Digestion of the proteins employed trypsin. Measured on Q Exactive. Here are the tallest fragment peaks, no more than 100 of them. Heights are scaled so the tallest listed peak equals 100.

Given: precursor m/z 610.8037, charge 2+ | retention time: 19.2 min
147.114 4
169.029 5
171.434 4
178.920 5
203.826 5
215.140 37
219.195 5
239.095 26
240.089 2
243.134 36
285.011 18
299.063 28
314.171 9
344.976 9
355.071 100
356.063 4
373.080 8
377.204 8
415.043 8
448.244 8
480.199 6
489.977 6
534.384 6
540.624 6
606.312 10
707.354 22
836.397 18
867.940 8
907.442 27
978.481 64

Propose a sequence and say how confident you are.
LEAAETSAATEK
Chance of being right: 99%
Could also be: none in contention

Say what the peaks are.
y1 at 147.114, a2 at 215.140, b2 at 243.134, b3 at 314.171, y3 at 377.204, y4 at 448.244, y6 at 606.312, y7 at 707.354, y8 at 836.397, y9 at 907.442, y10 at 978.481

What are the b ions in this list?
b2 and b3.

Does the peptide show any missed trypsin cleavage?
Count: 0.

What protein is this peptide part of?
(thale cress) hypothetical protein (AT9943_LOCUS10349, A0A7G2EIS1), residues 187 to 198 (shared; other genes: 1).

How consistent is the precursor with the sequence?
Error in ppm: -0.3 (calculated m/z 610.8039).